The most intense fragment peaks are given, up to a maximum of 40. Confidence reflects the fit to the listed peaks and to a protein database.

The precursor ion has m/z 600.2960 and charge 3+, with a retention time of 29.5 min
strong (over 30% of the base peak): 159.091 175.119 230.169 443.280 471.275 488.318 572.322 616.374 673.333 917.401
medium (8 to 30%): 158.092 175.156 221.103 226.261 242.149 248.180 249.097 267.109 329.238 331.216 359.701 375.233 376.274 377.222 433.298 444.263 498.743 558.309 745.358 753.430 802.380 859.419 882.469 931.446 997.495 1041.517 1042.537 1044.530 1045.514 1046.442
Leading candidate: [TMT6plex]-VDNDEN[Deamidated]EHQLSLR
Certainty: almost certain, 99%
Chemical formula: C71[13C]4H120N21[15N]O29
Calculated mass: 1797.8696 Da
Precursor error: -1.9 ppm
Matched intensity: 52%
Bond coverage: 11 of 12
From protein: Nucleophosmin (NPM1, P06748)
Species: Homo sapiens
Stretches of unproven order: S11-L12
Fragment ions:
158.092	y1-NH3
175.119	y1
230.169	whole tag
242.149	int QL
249.097	int EH-H2O
267.109	int EH
329.238	b1
375.233	y3
377.222	y6++
444.263	b2
488.318	y4
558.309	b3
616.374	y5
673.333	b4
753.430	y6
802.380	b5
882.469	y7
917.401	b6
997.495	y8
1046.442	b7

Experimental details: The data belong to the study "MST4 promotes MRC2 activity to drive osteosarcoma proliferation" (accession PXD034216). Source organism: Homo sapiens. The sample: strain: SaOS-2; material: osteosarcoma cells; tmt mix: MST4 overexpression and empty vector control, three replicates each. Proteins were cut into peptides with trypsin. Fragment spectra were generated by HCD and measured on Orbitrap Fusion.